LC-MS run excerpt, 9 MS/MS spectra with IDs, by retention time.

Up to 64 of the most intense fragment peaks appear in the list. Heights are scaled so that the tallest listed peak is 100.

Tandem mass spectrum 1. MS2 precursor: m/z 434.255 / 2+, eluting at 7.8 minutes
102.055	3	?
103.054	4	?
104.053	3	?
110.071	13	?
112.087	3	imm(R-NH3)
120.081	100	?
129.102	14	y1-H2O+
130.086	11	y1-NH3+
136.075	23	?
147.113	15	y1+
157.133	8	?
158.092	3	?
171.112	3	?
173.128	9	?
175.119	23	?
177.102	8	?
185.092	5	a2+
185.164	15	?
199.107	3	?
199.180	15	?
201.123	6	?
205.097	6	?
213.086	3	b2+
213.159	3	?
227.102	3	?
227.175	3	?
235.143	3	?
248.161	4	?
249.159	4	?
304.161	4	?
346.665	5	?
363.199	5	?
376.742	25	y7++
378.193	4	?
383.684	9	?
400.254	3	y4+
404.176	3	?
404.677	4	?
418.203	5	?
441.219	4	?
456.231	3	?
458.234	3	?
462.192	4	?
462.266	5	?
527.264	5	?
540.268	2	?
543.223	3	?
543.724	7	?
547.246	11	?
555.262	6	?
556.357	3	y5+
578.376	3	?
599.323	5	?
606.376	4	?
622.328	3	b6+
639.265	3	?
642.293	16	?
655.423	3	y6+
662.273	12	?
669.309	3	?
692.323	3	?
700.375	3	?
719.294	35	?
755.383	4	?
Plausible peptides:
1. DPVRPGVK | 0.90
Modified residues: none | Elemental formula: C38H66N12O11 | Explained intensity: 16% | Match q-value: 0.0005
Another precursor seems to contribute: FGDENER/2 at m/z 433.68, with 175.119: y1+, 205.097: b2+, 304.161: y2+, 418.203: y3+, 547.246: y4+, 662.273: y5+, 719.294: y6+

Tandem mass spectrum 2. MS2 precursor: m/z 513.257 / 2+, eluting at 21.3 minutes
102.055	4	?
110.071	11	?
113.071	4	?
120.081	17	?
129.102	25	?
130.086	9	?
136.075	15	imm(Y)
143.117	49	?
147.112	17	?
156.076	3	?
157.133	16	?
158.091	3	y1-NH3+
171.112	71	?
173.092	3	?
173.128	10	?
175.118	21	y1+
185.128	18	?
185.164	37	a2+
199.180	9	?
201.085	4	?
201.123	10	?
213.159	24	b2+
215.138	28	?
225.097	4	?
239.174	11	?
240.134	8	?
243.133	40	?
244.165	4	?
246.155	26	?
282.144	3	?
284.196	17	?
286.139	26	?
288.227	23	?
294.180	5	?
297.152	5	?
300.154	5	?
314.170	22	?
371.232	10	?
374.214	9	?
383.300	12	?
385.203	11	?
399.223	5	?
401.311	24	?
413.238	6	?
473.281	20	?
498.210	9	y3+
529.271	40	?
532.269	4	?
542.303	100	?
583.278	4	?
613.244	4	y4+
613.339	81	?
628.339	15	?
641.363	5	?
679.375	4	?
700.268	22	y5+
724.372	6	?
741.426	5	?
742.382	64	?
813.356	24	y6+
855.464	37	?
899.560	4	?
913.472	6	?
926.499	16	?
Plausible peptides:
1. VLISDYC[+57.0215]R | 0.90
Modified residues: carbamidomethylation on C7 | Elemental formula: C44H72N12O14S | Explained intensity: 14% | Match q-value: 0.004

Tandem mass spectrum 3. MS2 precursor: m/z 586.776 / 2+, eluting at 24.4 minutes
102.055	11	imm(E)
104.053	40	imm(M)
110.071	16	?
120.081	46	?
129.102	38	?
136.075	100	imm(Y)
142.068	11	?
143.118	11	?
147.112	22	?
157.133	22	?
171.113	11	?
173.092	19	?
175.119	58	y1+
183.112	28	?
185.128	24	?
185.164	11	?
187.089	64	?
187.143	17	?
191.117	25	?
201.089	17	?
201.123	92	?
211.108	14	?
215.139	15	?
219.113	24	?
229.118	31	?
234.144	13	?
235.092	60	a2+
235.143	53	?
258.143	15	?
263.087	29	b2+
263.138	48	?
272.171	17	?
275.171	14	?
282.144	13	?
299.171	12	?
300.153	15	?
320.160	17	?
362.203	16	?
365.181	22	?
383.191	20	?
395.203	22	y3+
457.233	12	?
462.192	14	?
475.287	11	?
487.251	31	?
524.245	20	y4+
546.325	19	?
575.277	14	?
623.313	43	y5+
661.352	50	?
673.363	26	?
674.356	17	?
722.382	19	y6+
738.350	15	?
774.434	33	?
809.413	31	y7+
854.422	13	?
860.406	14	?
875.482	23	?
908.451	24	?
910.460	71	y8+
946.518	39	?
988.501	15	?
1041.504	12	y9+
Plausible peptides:
1. MMTSVVEGYR | 0.99
Modified residues: none | Elemental formula: C49H81N13O16S2 | Explained intensity: 30% | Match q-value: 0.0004

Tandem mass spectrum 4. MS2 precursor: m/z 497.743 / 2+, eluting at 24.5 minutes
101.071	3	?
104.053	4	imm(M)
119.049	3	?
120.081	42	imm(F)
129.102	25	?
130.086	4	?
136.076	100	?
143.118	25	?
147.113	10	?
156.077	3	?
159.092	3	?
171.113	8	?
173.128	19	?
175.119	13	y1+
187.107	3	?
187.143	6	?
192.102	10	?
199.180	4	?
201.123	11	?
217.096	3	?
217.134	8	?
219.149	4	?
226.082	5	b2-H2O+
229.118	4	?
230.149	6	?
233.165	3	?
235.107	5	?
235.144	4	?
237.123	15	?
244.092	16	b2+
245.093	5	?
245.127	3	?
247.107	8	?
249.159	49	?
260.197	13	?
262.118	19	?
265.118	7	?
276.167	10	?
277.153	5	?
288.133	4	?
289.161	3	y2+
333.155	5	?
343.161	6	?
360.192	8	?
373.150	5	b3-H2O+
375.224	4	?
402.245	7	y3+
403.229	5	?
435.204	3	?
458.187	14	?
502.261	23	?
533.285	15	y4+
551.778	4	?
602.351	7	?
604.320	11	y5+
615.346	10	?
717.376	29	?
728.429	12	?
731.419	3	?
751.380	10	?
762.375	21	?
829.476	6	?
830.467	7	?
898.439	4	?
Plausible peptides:
1. ENFAMLNR | 0.99
Modified residues: none | Elemental formula: C42H67N13O13S | Explained intensity: 17% | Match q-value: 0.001

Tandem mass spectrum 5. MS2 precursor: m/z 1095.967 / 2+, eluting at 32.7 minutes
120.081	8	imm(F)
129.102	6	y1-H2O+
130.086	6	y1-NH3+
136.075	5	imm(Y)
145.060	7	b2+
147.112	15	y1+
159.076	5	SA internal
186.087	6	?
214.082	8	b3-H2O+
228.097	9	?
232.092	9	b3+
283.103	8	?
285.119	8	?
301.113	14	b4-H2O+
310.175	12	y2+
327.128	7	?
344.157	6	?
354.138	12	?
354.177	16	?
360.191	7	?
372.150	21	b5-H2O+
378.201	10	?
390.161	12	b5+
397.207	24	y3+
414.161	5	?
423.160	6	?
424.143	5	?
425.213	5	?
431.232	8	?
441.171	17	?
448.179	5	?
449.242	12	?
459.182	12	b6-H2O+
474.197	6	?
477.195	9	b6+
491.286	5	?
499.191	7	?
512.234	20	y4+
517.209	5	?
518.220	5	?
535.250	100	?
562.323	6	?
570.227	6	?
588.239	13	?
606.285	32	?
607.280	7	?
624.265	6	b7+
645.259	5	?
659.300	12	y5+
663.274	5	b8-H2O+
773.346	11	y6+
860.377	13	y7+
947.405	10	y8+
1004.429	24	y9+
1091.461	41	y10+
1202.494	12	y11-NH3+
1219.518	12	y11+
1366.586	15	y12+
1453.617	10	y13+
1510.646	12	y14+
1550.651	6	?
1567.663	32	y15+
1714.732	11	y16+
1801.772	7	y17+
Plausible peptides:
1. SGSSASFGGSFQSGSSNFDSYK | 0.99
Modified residues: none | Elemental formula: C93H131N25O37 | Explained intensity: 54% | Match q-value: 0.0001

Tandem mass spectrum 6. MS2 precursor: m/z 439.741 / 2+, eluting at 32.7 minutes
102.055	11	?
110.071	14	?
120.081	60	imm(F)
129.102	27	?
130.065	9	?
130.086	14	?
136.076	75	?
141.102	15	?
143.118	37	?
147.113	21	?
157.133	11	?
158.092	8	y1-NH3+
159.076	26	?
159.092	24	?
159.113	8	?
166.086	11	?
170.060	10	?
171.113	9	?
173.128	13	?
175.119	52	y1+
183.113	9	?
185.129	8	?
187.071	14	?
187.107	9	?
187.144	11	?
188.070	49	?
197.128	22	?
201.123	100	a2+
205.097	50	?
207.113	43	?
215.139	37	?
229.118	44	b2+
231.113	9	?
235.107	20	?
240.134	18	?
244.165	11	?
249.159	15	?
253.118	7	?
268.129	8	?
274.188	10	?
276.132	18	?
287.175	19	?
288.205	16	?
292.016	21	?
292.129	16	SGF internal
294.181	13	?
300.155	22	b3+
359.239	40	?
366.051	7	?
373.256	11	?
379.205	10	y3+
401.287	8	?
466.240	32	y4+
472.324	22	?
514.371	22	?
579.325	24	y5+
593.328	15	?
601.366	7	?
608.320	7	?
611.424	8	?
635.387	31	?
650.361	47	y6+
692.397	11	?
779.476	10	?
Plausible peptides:
1. DLALSGFR | 0.98
Modified residues: none | Elemental formula: C39H63N11O12 | Explained intensity: 30% | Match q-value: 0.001

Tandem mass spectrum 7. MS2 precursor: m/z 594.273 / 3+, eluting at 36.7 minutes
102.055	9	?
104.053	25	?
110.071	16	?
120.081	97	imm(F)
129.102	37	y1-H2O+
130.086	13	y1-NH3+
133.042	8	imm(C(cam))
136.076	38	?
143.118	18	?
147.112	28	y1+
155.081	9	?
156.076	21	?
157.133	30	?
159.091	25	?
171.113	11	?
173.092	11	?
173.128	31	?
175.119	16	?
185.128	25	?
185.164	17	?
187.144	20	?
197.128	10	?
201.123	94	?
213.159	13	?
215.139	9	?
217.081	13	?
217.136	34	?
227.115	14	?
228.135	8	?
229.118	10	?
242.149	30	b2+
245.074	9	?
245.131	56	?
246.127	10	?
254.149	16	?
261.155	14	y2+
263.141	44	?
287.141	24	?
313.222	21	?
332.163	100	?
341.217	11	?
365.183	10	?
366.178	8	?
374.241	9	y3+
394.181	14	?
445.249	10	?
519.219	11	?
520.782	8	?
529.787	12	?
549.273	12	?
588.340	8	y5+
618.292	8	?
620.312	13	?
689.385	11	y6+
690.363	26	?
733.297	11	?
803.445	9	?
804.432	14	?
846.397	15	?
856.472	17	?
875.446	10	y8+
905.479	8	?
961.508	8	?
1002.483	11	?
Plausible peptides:
1. QLC[+57.0215]DNAGFDATDVLNK | 0.90
Modified residues: carbamidomethylation on C3 | Elemental formula: C74H117N21O28S | Explained intensity: 20% | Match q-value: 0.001 | Protein: T-complex protein 1 subunit eta (CCT7, Q9SF16) | Organism: Arabidopsis thaliana

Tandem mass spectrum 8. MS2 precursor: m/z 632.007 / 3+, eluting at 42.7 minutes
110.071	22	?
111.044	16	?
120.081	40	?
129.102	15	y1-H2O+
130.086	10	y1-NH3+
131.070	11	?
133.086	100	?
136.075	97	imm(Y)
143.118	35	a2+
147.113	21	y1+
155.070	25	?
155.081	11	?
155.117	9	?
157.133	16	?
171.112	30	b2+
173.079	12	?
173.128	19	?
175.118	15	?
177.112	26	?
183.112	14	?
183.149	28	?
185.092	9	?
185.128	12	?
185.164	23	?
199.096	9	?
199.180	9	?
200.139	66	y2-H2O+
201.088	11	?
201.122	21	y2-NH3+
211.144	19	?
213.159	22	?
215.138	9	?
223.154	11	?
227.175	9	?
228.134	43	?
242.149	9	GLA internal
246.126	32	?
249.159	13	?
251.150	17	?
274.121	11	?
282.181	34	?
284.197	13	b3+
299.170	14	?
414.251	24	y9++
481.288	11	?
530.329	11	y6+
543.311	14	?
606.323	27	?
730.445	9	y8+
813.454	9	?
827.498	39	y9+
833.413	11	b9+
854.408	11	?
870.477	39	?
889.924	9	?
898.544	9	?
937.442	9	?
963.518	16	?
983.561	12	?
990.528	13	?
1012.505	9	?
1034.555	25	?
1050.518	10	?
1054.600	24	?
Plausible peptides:
1. AVLYGSGNAYAPSLGLAAAK | 0.90
Modified residues: none | Elemental formula: C86H136N22O26 | Explained intensity: 31% | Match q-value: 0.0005

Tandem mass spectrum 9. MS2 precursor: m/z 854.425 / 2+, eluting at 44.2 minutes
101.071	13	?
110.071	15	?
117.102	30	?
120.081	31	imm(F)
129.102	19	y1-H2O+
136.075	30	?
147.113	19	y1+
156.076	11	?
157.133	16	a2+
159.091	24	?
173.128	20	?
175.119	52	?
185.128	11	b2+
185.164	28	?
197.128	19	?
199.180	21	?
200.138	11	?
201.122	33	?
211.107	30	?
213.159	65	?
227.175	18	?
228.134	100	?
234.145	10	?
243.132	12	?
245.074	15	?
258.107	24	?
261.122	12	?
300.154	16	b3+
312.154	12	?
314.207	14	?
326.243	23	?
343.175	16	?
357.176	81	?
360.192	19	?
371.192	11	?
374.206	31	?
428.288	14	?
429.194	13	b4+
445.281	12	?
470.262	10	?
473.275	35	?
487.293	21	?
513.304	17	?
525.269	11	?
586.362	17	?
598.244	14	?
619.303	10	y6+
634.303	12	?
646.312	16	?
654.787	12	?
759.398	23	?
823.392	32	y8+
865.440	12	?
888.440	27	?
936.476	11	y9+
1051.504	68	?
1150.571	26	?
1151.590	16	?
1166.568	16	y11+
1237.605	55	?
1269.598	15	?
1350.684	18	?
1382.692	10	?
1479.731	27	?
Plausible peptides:
1. AIDELTEIGFGENATK | 0.90
Modified residues: none | Elemental formula: C74H118N18O28 | Explained intensity: 13% | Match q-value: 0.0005

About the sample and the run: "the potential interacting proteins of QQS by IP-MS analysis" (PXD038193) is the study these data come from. Sample species: Arabidopsis thaliana. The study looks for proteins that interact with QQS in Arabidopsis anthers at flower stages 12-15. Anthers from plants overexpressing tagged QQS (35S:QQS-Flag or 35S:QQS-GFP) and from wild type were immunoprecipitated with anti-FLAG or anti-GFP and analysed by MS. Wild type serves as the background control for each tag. Experimental condition: material: anthers; time: flower stage 12-15; genotype: wild type; extract: anti-FLAG immunoprecipitation. Proteolysis: trypsin. For these measurements the instrument was LTQ and fragmentation was done by HCD.